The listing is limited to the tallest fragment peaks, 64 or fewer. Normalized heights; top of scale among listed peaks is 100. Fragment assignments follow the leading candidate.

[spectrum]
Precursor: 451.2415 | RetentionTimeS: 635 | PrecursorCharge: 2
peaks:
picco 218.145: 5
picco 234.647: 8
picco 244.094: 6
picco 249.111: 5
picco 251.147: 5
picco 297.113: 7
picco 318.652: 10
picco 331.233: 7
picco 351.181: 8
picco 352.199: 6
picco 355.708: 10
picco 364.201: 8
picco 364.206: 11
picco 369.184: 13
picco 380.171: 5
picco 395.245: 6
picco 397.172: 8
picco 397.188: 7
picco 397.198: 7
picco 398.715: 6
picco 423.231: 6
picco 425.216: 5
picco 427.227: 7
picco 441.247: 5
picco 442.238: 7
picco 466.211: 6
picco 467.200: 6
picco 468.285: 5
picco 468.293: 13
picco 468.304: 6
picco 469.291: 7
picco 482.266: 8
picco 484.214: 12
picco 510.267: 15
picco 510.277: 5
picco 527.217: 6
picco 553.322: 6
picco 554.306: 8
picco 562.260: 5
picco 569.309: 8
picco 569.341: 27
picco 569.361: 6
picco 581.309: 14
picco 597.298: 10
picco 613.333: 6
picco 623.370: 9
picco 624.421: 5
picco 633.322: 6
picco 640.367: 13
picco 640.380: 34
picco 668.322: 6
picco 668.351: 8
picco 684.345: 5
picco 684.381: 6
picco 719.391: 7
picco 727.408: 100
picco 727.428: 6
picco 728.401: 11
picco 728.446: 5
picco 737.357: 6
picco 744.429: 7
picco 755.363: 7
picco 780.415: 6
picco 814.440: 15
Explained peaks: 234.647 -> y4²⁺, 244.094 -> b3-H2O, 251.147 -> internal HI, 331.233 -> y3, 352.199 -> internal THI, 364.206 -> y7²⁺, 369.184 -> b8-H2O²⁺, 398.715 -> y8-H2O²⁺, 423.231 -> internal ATHI, 442.238 -> parent-H2O²⁺, 468.293 -> y4, 569.341 -> y5, 640.380 -> y6, 684.345 -> b7, 727.408 -> y7, 737.357 -> b8-H2O, 755.363 -> b8, 814.440 -> y8
Proposed peptide: SSSATHIAK
Posterior probability: 99%
Competing matches: n/a
Chemical formula: C37H64N12O14
Calculated monoisotopic mass: 900.4665 Da
Mass error: +2.2 ppm
Matched intensity: 45%
Cleavages seen: 8 of 8
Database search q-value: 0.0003
Source protein: DNA-directed RNA polymerase subunit beta (NEF87_002137, A0ABY6HSL7)
Protein's organism: Candidatus Lokiarchaeum
Neutral mass: 900.468 Da
Order not shown by the fragments: none

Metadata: The biological material was derived from Candidatus Lokiarchaeum ossiferum. Mild formaldehyde crosslinking, detergent lysis, anti-Lokiactin or IgG magnetic-bead IP; on-bead LysC/trypsin digestion, C18 StageTips; nanoLC (Aurora C18, 60 min gradient) on timsTOF HT in DDA-PASEF mode; FragPipe label-free quantification. Sample conditions: material: formaldehyde-crosslinked cell lysate; treatment: IgG beads (control); extract: immunoprecipitation, on-bead digest. Digest: trypsin. MS/MS acquired on timsTOF HT.